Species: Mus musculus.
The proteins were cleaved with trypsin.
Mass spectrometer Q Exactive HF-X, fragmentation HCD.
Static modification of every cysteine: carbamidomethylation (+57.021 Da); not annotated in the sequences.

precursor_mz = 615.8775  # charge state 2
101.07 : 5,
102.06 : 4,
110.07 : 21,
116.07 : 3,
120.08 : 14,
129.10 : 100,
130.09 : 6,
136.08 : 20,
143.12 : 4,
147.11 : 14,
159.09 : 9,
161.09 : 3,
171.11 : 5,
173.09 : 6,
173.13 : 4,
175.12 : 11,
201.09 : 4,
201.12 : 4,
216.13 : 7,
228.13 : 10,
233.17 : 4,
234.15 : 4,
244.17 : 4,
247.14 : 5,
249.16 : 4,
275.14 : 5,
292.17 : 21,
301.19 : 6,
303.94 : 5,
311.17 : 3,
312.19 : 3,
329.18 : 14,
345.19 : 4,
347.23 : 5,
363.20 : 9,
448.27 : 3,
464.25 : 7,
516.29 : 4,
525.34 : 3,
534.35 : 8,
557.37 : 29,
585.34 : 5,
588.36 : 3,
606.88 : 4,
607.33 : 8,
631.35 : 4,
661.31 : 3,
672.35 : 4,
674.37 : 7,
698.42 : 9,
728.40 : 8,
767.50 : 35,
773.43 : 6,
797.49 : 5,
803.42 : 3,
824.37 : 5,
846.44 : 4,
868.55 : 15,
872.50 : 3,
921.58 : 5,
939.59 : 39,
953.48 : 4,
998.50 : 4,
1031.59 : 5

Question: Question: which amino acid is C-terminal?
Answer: K, that is, lysine.

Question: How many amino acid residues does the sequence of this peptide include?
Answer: The peptide has 11 residues.

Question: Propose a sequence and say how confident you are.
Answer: {"YKATPIPITVK": "firm, 99%"}

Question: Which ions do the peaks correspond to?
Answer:
129.10: y1-H2O
130.09: y1-NH3
136.08: imm. Y
147.11: y1
173.09: internal AT
173.13: internal TV-CO
201.12: internal TV
275.14: b2-NH3
292.17: b2
301.19: internal KAT
312.19: internal TPI
329.18: b6-NH3++
345.19: b3-H2O
347.23: y3
363.20: b3
464.25: b4
525.34: y10-H2O++
534.35: y10++
557.37: y5
767.50: y7
868.55: y8
921.58: y9-H2O
939.59: y9
Probably co-isolated: EASFVLHTISK, 2+, precursor 616.34. Ions: b2 201.09, y2 234.15, y5 585.34, y6 698.42, y7 797.49, y9 1031.59